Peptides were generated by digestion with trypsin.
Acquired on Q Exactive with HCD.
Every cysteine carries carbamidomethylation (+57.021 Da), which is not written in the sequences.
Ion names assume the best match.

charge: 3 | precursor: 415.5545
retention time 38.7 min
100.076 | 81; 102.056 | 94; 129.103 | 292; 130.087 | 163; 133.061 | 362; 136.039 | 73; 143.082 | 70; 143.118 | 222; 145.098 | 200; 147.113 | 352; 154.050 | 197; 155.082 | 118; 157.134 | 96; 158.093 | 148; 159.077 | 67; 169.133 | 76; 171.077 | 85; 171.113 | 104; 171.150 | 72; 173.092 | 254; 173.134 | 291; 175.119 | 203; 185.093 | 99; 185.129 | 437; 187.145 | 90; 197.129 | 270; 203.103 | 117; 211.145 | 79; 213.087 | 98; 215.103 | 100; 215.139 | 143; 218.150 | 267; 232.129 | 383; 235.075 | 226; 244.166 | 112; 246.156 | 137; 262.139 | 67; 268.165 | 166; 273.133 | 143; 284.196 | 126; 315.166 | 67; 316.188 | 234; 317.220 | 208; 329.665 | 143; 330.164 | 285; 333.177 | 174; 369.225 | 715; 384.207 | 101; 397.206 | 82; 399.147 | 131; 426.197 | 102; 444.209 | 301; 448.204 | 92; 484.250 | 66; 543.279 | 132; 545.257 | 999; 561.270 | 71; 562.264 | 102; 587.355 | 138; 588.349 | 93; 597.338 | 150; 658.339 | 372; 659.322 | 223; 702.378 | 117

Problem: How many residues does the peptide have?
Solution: A total of 12 residues.

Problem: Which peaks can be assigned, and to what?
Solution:
147.113 → y_1
444.209 → b_4
129.103 → y_1-H2O
218.150 → y_2
317.220 → y_3
130.087 → y_1-NH3
587.355 → y_6
543.279 → b_5
702.378 → y_7
426.197 → b_4-H2O
102.056 → immonium E
315.166 → b_3

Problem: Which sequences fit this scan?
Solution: KGEEVDGNVVAK 99%

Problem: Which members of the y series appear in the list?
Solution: y1, y2, y3, y6 and y7.